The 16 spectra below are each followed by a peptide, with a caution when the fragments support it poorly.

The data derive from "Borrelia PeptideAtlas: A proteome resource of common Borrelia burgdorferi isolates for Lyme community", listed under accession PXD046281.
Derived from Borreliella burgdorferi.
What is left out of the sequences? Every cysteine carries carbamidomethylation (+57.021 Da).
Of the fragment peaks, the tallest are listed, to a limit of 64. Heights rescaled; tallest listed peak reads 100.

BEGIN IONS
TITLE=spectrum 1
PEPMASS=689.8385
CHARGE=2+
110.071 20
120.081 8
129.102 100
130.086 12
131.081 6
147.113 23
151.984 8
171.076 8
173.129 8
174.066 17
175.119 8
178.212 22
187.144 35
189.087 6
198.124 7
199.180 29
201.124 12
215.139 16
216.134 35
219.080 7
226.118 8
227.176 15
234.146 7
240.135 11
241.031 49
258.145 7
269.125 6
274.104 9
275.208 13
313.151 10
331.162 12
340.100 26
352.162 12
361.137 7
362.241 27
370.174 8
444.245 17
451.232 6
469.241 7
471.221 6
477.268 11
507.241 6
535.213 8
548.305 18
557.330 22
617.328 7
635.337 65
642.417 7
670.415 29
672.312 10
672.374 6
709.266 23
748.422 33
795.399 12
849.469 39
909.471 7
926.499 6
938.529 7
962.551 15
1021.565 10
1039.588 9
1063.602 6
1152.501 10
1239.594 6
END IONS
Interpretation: no confident match

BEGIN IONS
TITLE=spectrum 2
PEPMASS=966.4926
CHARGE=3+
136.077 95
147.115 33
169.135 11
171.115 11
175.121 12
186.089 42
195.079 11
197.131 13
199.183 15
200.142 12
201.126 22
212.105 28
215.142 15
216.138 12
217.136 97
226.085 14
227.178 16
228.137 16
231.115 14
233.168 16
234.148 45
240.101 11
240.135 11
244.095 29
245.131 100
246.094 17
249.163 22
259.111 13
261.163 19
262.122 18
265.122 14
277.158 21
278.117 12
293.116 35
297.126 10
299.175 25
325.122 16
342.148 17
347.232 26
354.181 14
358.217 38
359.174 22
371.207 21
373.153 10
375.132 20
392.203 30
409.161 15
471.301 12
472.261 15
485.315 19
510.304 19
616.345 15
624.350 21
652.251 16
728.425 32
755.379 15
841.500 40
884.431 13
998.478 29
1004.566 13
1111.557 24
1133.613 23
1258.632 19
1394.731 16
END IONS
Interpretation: KQNPFLLYEFNPFFINEMNYLSK picked at isotope +1
Assignment confidence: 85%
Runners-up: none found
Chemical formula: C139H198N30O36S | Theoretical neutral mass: 2895.4306 Da | Share of listed intensity explained: 46% | Residues whose order the peaks leave open: K1-N3, P4-L6, F10-N11, P12-F13
Assignments:
136.077 → imm(Y)
234.148 → y2
841.500 → b7
358.217 → internal PFL
147.115 → y1
728.425 → b6
392.203 → internal PFF
998.478 → y8
347.232 → y3
1111.557 → y9
1133.613 → b9
359.174 → internal NPF
624.350 → y5
371.207 → b3
375.132 → internal NEM
1258.632 → y10
510.304 → y4
1394.731 → b11
409.161 → internal MNY
755.379 → y6
472.261 → internal NPFL
354.181 → b3-NH3
884.431 → y7
1004.566 → b8
471.301 → internal PFLL
216.138 → y2-H2O
240.135 → b2-NH3

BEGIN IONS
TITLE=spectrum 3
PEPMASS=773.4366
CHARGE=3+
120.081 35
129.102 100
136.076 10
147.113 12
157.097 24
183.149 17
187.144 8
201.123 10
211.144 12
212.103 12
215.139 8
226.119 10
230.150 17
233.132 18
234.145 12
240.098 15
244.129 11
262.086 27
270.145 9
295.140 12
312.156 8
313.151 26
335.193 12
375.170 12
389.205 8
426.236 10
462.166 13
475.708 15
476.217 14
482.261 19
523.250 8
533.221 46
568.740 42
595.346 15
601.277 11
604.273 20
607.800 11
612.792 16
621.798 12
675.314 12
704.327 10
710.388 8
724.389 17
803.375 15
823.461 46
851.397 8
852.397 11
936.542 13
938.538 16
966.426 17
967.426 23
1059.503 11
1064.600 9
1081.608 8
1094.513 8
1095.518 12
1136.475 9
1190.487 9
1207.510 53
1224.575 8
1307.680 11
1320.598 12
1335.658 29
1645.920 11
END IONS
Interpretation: [Acetyl]-ISSITKPLKNEQIVEIFTSK picked at isotope +1
Assignment confidence: 98%
Runners-up: none found
Chemical formula: C105H177N25O33 | Theoretical neutral mass: 2316.2941 Da | Share of listed intensity explained: 33% | Residues whose order the peaks leave open: S2-K6, P7-K9, N10-E11
Assignments:
129.102 → y1-H2O
823.461 → y7
120.081 → imm(F)
482.261 → y4
724.389 → y6
595.346 → y5
936.542 → y8
147.113 → y1
234.145 → y2
335.193 → y3
1645.920 → y14
1307.680 → y11
1064.600 → y9
710.388 → internal PLKNEQ
312.156 → b3-H2O
1081.608 → y19^2
215.139 → a2
389.205 → internal SSIT

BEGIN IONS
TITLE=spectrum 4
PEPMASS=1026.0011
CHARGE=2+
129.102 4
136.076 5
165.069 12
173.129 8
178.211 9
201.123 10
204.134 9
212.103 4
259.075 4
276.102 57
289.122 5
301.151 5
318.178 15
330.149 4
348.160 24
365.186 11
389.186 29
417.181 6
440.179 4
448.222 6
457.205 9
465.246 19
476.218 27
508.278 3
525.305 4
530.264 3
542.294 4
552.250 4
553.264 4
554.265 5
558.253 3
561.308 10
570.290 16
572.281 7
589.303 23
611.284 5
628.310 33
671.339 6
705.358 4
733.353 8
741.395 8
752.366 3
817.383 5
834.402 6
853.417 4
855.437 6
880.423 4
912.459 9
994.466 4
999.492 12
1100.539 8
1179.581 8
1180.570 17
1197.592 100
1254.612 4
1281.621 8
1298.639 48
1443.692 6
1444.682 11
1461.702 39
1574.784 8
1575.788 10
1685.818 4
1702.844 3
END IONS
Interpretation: SIM[Oxidation]QLYTPTSGNIYFNGK picked at isotope +1
Assignment confidence: 99%
Runners-up: none found
Chemical formula: C92H140N22O29S | Theoretical neutral mass: 2048.9877 Da | Share of listed intensity explained: 84% | Residues whose order the peaks leave open: S1-I2, G17-K18
Assignments:
1197.592 → y11
276.102 → internal M[Oxidation]Q
1298.639 → y12
1461.702 → y13
628.310 → y5
389.186 → internal IM[Oxidation]Q
476.218 → b4
348.160 → b3
589.303 → b5
465.246 → y4
1180.570 → y11-NH3
570.290 → internal PTSGNI
318.178 → y3
999.492 → y9
1444.682 → y13-NH3
1575.788 → y14 isotope
201.123 → b2
561.308 → a5
912.459 → y8
204.134 → y2
457.205 → internal PTSGN
1574.784 → y14
173.129 → a2
1281.621 → y12-NH3
1100.539 → y10
1179.581 → y11-H2O
741.395 → y6
572.281 → b5-NH3
448.222 → y4-NH3
1443.692 → y13-H2O
855.437 → y7
611.284 → y5-NH3
136.076 → imm(Y)
301.151 → y3-NH3
853.417 → b7
525.305 → b5-CH4SO
1685.818 → y15-NH3
129.102 → y1-H2O
552.250 → internal M[Oxidation]QLY
330.149 → b3-H2O
752.366 → b6
1702.844 → y15

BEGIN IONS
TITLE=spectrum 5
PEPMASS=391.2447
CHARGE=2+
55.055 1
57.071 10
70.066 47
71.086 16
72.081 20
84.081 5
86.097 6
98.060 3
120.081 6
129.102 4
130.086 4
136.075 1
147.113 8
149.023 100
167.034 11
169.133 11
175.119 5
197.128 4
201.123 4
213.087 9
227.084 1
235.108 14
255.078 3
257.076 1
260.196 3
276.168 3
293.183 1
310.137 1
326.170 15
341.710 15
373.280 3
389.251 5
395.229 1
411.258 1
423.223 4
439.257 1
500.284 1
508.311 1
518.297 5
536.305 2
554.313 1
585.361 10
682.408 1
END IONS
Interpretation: N[Deamidated]PIPPLK picked at isotope +2
Assignment confidence: 90%
Runners-up: none found
Chemical formula: C37H62N8O10 | Theoretical neutral mass: 778.4589 Da | Share of listed intensity explained: 29% | Residues whose order the peaks leave open: N1-P2
Assignments:
70.066 → imm(P)
326.170 → b3
213.087 → b2
147.113 → y1
86.097 → imm(L/I)
84.081 → imm(K-NH3)
130.086 → y1-NH3
423.223 → b4
129.102 → y1-H2O
260.196 → y2
395.229 → a4

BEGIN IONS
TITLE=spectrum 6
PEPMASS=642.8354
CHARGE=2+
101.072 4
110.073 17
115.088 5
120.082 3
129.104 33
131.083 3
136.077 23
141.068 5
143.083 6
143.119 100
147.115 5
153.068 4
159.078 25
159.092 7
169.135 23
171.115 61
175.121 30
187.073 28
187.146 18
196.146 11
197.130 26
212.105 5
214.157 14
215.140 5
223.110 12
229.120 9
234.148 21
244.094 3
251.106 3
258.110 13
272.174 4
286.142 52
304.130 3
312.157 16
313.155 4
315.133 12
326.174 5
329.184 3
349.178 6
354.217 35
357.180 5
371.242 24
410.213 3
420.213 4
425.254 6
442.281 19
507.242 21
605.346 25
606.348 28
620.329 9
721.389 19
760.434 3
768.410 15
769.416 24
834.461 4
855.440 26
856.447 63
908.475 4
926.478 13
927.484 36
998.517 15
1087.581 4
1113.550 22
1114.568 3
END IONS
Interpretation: [Acetyl]-KTKHPSNTN[Deamidated]SK
Assignment confidence: 75%
Runners-up: [Acetyl]-KTKHPSNTNSK picked at isotope +1, 10%; [Acetyl]-KTKHPSN[Deamidated]TNSK, 10%
Assignments (first sequence):
143.119 → a1
171.115 → b1
129.104 → y1-H2O
234.148 → y2
507.242 → y9^2
721.389 → b6
110.073 → imm(H)
349.178 → y3
147.115 → y1
1114.568 → y10

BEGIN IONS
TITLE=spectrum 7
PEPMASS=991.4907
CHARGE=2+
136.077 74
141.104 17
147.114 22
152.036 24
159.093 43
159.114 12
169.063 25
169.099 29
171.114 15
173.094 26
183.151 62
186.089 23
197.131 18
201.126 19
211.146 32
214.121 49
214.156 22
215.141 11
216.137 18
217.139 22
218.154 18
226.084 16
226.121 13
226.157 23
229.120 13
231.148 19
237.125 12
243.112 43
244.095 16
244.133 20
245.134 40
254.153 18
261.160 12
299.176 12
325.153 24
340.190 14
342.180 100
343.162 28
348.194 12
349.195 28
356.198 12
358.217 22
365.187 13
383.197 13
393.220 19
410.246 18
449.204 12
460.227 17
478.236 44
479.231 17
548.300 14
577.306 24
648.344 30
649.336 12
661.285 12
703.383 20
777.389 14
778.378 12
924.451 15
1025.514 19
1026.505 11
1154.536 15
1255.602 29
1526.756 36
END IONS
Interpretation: VNQIGTLTETFEAVEMAK picked at isotope +1
Assignment confidence: 80%
Runners-up: VNQ[Deamidated]IGTLTETFEAVEMAK, 5%
Assignments (first sequence):
342.180 → b3
214.121 → b2
478.236 → y4
1526.756 → y14
648.344 → y6
1255.602 → y11
349.195 → y3
577.306 → y5
325.153 → b3-NH3
147.114 → y1
1025.514 → y9
201.126 → y2-NH3
218.154 → y2
460.227 → y4-H2O
479.231 → y4 isotope
924.451 → y8
777.389 → y7
356.198 → internal NQI
299.176 → internal QIG
449.204 → internal TFEA
1026.505 → y9 isotope

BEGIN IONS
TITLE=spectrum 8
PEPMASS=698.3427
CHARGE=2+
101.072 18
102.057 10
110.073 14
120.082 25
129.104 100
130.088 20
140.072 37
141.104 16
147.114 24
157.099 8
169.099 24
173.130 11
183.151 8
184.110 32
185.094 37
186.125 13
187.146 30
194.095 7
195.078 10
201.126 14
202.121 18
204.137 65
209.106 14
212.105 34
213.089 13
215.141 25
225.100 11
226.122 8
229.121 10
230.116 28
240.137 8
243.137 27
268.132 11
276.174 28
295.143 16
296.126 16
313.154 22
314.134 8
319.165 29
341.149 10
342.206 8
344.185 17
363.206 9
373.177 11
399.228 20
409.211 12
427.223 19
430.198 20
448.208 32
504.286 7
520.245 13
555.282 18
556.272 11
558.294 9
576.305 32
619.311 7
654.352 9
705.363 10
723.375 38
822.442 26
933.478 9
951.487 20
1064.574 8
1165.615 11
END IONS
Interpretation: no peptide assigned

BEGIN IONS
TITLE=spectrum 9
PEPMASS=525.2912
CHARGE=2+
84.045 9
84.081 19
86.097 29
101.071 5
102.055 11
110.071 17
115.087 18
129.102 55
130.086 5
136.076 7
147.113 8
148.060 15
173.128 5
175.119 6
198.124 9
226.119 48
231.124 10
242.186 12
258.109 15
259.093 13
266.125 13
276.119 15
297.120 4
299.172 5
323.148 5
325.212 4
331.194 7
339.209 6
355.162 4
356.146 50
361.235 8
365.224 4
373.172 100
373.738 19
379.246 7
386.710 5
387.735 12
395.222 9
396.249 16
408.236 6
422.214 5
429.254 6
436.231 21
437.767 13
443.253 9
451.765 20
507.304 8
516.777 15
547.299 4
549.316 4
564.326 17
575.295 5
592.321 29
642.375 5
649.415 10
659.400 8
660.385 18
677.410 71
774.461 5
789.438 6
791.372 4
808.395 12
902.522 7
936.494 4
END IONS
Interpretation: no peptide assigned

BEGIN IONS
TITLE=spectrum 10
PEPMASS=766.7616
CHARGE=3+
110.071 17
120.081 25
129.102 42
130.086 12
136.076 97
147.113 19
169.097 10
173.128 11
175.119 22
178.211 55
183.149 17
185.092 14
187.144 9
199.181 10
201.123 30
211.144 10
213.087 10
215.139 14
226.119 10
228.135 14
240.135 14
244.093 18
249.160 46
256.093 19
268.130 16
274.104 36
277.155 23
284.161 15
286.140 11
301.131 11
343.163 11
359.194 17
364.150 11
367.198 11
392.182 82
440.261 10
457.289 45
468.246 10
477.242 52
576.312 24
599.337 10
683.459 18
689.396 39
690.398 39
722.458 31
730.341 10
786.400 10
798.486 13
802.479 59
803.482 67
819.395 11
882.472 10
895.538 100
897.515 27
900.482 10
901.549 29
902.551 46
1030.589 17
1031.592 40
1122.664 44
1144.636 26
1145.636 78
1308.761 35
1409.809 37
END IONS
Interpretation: none found

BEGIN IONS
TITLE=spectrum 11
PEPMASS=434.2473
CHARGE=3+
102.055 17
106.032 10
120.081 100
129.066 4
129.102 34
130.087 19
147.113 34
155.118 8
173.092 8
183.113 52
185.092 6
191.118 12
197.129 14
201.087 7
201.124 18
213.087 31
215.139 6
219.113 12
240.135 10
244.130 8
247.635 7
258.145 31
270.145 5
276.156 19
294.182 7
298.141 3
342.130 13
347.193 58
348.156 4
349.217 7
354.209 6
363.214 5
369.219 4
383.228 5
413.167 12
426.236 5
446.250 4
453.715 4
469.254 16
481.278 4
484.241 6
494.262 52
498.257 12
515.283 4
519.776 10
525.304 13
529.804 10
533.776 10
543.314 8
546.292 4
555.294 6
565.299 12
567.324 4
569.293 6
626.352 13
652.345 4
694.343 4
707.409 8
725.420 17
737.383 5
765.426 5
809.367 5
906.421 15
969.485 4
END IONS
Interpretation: none found

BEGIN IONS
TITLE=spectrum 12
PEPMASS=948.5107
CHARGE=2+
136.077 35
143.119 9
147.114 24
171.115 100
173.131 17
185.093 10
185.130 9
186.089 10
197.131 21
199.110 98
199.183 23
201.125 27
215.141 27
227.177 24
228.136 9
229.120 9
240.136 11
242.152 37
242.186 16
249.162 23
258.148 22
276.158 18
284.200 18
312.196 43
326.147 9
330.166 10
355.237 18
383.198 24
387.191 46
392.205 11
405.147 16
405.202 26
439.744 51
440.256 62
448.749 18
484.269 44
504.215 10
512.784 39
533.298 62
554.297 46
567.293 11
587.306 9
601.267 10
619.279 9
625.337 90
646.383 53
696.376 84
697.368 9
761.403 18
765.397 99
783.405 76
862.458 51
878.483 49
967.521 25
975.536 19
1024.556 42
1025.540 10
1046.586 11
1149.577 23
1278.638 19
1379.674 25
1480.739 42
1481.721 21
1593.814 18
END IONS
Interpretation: none found

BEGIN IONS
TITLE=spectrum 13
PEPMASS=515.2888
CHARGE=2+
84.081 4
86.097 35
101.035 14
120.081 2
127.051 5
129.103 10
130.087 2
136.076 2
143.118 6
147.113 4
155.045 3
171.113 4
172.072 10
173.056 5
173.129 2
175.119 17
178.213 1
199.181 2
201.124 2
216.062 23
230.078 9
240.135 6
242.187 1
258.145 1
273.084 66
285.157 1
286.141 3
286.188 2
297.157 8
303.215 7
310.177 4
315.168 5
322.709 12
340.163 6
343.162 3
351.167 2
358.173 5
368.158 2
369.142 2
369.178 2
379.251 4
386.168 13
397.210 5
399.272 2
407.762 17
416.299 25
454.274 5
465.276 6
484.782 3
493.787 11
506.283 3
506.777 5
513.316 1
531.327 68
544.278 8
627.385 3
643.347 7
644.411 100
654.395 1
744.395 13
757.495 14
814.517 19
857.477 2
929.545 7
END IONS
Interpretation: [Acetyl]-GDGLIDIKR picked at isotope +1
Assignment confidence: 90%
Runners-up: none found
Chemical formula: C44H77N13O15 | Theoretical neutral mass: 1027.5662 Da | Share of listed intensity explained: 58% | Residues whose order the peaks leave open: none
Assignments:
644.411 → y5
531.327 → y4
86.097 → imm(L/I)
416.299 → y3
814.517 → y7
407.762 → y7^2
175.119 → y1
757.495 → y6
322.709 → y5^2
929.545 → y8
303.215 → y2
465.276 → y8^2
143.118 → internal GL-CO
173.056 → internal DG
506.777 → prec-NH3^2 isotope
84.081 → imm(K-NH3)
379.251 → y6^2
171.113 → internal GL
506.283 → prec-NH3^2
286.141 → internal DGL
627.385 → y5-NH3
286.188 → y2-NH3
399.272 → y3-NH3
242.187 → internal IK
513.316 → y4-H2O

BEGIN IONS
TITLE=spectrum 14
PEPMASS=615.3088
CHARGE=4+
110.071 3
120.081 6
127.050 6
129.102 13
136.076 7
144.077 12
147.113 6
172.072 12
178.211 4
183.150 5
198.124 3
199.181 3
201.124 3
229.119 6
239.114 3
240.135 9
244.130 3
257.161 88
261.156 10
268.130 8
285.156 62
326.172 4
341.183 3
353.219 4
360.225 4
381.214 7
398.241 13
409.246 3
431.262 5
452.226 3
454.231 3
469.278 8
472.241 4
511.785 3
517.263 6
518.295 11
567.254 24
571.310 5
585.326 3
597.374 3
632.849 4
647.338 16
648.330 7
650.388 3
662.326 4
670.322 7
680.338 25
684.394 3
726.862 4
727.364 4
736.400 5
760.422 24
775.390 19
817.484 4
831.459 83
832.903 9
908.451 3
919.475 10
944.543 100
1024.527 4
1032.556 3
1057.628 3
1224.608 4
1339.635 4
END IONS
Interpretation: HTNVDIIDPLDAECKFTNQVK picked at isotope +1
Assignment confidence: 99%
Runners-up: none found
Chemical formula: C106H169N29O36S | Theoretical neutral mass: 2456.2006 Da | Share of listed intensity explained: 21% | Residues whose order the peaks leave open: H1-T2, N3-V4, A12-E13, C14-K15, F16-V20
Assignments:
680.338 → b6
567.254 → b5
775.390 → y13^2
129.102 → y1-H2O
832.903 → y14^2
670.322 → y11^2
147.113 → y1
120.081 → imm(F)
517.263 → y13^3
736.400 → y6
1339.635 → y11
1024.527 → y8
662.326 → b6-H2O
727.364 → y12^2 isotope
726.862 → y12^2
1224.608 → y10
452.226 → b4
110.071 → imm(H)
908.451 → b8
239.114 → b2

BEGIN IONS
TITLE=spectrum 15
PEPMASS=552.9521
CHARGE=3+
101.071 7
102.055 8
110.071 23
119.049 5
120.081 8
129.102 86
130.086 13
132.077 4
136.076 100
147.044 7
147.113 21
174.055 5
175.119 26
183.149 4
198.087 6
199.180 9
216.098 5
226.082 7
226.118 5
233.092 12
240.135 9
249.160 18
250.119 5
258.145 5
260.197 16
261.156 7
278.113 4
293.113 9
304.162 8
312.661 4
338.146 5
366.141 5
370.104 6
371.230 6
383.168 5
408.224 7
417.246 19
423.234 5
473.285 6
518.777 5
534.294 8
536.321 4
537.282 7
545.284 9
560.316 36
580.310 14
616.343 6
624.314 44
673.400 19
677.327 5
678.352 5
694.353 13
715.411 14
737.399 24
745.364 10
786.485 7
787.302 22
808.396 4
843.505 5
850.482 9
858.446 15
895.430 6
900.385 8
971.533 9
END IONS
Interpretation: YIKEINSNNYLER picked at isotope +1
Assignment confidence: 90%
Runners-up: none found
Chemical formula: C73H114N20O24 | Theoretical neutral mass: 1654.8315 Da | Share of listed intensity explained: 29% | Residues whose order the peaks leave open: Y1-E4, I5-N6
Assignments:
136.076 → imm(Y)
175.119 → y1
417.246 → y3
249.160 → a2
580.310 → y4
694.353 → y5
102.055 → imm(E)
304.162 → y2
534.294 → b4
895.430 → y7
371.230 → internal IKE
677.327 → y5-NH3
808.396 → y6

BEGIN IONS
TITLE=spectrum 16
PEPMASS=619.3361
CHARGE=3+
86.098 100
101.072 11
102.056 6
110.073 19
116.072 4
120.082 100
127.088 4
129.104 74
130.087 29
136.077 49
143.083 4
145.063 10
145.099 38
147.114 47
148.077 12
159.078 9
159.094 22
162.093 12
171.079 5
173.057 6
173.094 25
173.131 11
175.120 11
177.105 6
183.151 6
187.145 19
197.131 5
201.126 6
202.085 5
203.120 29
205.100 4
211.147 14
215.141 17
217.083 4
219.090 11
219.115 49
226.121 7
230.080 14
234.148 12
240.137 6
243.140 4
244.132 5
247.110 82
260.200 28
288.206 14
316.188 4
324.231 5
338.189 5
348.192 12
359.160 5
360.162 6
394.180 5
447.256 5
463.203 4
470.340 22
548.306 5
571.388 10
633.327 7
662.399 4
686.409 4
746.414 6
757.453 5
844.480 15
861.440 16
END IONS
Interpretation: SIFERIDN[Deamidated]HLQLEIK
Assignment confidence: 40%
Runners-up: SIFERIDNHLQLEIK picked at isotope +1, 30%; SIFERIDNHLQ[Deamidated]LEIK, 25%
Assignments (first sequence):
120.082 → imm(F)
86.098 → imm(L/I)
129.104 → y1-H2O
147.114 → y1
130.087 → y1-NH3
260.200 → y2
110.073 → imm(H)
861.440 → b7
348.192 → b3
173.131 → a2
101.072 → imm(Q)
633.327 → b5
201.126 → b2
102.056 → imm(E)
746.414 → b6